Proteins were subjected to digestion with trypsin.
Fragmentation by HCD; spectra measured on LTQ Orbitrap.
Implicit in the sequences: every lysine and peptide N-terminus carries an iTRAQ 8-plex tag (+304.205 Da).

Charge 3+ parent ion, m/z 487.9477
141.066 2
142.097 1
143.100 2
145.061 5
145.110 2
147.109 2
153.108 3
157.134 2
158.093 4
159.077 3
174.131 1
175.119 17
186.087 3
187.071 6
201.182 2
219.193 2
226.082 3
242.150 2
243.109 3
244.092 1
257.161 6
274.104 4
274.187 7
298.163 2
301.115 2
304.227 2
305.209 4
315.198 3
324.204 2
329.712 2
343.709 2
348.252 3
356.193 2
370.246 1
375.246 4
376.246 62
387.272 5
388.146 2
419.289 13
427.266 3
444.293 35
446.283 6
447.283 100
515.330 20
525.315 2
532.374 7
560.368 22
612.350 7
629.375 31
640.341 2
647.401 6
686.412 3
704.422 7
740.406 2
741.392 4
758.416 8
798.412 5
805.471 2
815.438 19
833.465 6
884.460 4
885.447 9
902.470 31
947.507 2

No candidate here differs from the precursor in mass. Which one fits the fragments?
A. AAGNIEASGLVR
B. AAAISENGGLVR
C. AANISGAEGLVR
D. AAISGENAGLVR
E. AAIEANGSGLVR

The peptide is AAISGENAGLVR (D). For the b and y ions, the match counts are 6 for A, 6 for B, 6 for C, 16 for D and 8 for E.

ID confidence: 0.99
Fragment assignments:
y1: 175.119
y2: 274.187
y3: 387.272
y4: 444.293
y5: 515.330
y6: 629.375
y7: 758.416
y8: 815.438
y9: 902.470
b1: 376.246
b2: 447.283
b3: 560.368
b4: 647.401
b5: 704.422
b6: 833.465
b7: 947.507
y1-17: 158.093
y2-17: 257.161
y3-17: 370.246
y4-17: 427.266
y6-17: 612.350
y7-18: 740.406
y7-17: 741.392
y8-17: 798.412
y9-18: 884.460
y9-17: 885.447
b5-18: 686.412
a1: 348.252
a2: 419.289
a3: 532.374
a6: 805.471
internal SG: 145.061
internal GE-28: 159.077
internal NA: 186.087
internal GE: 187.071
internal EN-18: 226.082
internal AGL: 242.150
internal NAG: 243.109
internal EN: 244.092
internal SGE: 274.104
internal GEN: 301.115
internal NAGL: 356.193
internal SGEN: 388.146